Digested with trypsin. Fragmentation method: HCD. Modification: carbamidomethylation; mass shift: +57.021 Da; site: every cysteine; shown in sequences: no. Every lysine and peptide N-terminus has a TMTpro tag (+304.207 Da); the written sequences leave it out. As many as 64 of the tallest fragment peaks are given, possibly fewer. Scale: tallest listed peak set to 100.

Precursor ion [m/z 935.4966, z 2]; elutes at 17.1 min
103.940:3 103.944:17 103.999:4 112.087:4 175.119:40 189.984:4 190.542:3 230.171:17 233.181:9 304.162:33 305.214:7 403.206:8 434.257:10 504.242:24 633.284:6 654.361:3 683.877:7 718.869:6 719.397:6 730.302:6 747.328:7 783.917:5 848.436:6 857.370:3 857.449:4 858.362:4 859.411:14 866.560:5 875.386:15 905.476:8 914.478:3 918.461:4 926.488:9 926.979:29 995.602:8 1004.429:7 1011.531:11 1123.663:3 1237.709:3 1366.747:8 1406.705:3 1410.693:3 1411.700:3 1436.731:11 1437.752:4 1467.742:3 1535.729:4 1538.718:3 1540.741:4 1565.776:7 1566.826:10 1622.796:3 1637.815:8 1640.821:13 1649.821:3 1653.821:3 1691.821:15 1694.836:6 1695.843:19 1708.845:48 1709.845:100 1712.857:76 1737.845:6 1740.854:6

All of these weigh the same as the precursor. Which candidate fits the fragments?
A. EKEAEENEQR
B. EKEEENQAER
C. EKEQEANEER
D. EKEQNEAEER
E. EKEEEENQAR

D, EKEQNEAEER. b and y ions matched to peaks: 10 for A, 13 for B, 16 for C, 20 for D and 10 for E.

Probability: 0.99
Peak labels:
112.087 → R-NH3 immonium
175.119 → y1
304.162 → y2
305.214 → cleaved tag
434.257 → b1
504.242 → y4
633.284 → y5
683.877 → b6 2+
718.869 → y9 2+
719.397 → b7 2+
730.302 → y6-NH3
747.328 → y6
783.917 → b8 2+
848.436 → b9 2+
857.370 → y7-H2O
858.362 → y7-NH3
866.560 → b2
875.386 → y7
926.488 → p-H2O 2+
926.979 → p-NH3 2+
995.602 → b3
1004.429 → y8
1123.663 → b4
1237.709 → b5
1366.747 → b6
1436.731 → y9
1566.826 → b8